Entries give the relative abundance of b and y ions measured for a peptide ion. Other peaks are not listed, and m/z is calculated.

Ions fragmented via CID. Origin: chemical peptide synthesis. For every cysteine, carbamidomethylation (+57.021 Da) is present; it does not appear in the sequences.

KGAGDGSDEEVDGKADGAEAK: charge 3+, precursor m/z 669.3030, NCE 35
BEGIN PEAKS
> 215.108(1) "b5^2"
> 218.150(12) "y2"
> 257.161(2) "b3"
> 314.182(2) "b4"
> 347.193(2) "y3"
> 423.719(40) "y9^2"
> 429.209(12) "b5"
> 473.691(2) "b10^2"
> 475.251(24) "y5"
> 481.233(11) "y10^2"
> 486.231(1) "b6"
> 523.225(1) "b11^2"
> 530.767(18) "y11^2"
> 573.263(5) "b7"
> 590.278(16) "y6"
> 595.288(12) "y12^2"
> 659.810(17) "y13^2"
> 661.315(27) "y7"
> 688.290(16) "b8"
> 708.815(7) "b15^2"
> 717.323(2) "y14^2"
> 766.329(31) "b16^2"
> 789.410(42) "y8"
> 794.840(1) "b17^2"
> 817.332(14) "b9"
> 830.358(4) "b18^2"
> 846.432(25) "y9"
> 875.374(11) "y18^2"
> 894.880(64) "b19^2"
> 910.893(19) "y19^2"
> 930.398(34) "b20^2"
> 939.403(100) "y20^2"
> 946.375(34) "b10"
> 961.458(24) "y10"
> 1045.443(20) "b11"
> 1060.527(6) "y11"
> 1160.470(30) "b12"
> 1217.492(8) "b13"
> 1318.612(1) "y13"
END PEAKS

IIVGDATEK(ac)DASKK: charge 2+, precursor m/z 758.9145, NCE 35
BEGIN PEAKS
> 227.175(3) "b2"
> 275.208(1) "y2"
> 326.244(2) "b3"
> 362.240(3) "y3"
> 383.265(2) "b4"
> 433.277(9) "y4"
> 474.753(1) "y8^2"
> 498.292(5) "b5"
> 510.272(6) "y9^2"
> 548.304(6) "y5"
> 567.786(6) "y10^2"
> 569.329(3) "b6"
> 596.296(20) "y11^2"
> 645.830(100) "y12^2"
> 670.377(2) "b7"
> 685.862(2) "b13^2"
> 702.372(15) "y13^2"
> 718.409(14) "y6"
> 799.420(2) "b8"
> 847.452(10) "y7"
> 948.500(19) "y8"
> 969.525(2) "b9"
> 1019.537(22) "y9"
> 1084.552(8) "b10"
> 1134.564(9) "y10"
> 1155.589(3) "b11"
> 1191.585(31) "y11"
> 1242.621(2) "b12"
> 1290.654(30) "y12"
> 1370.716(3) "b13"
END PEAKS

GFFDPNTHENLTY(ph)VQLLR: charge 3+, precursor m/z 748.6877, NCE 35
BEGIN PEAKS
> 288.203(7) "y2"
> 352.166(6) "b3"
> 401.287(8) "y3"
> 467.193(12) "b4"
> 486.749(22) "y7^2"
> 529.346(15) "y4"
> 543.291(13) "y8^2"
> 564.245(2) "b5"
> 580.244(5) "b10^2"
> 600.313(2) "y9^2"
> 628.414(31) "y5"
> 636.786(12) "b11^2"
> 664.834(4) "y10^2"
> 678.288(17) "b6"
> 687.310(13) "b12^2"
> 733.364(14) "y11^2"
> 779.336(3) "b7"
> 783.887(1) "y12^2"
> 808.825(17) "b13^2"
> 840.909(4) "y13^2"
> 858.359(10) "b14^2"
> 871.444(28) "y6"
> 889.435(100) "y14^2"
> 922.388(13) "b15^2"
> 946.949(69) "y15^2"
> 972.491(25) "y7"
> 978.930(18) "b16^2"
> 1020.483(97) "y16^2"
> 1035.472(16) "b17^2"
> 1045.437(2) "b9"
> 1085.575(2) "y8"
> 1159.480(6) "b10"
> 1272.564(7) "b11"
END PEAKS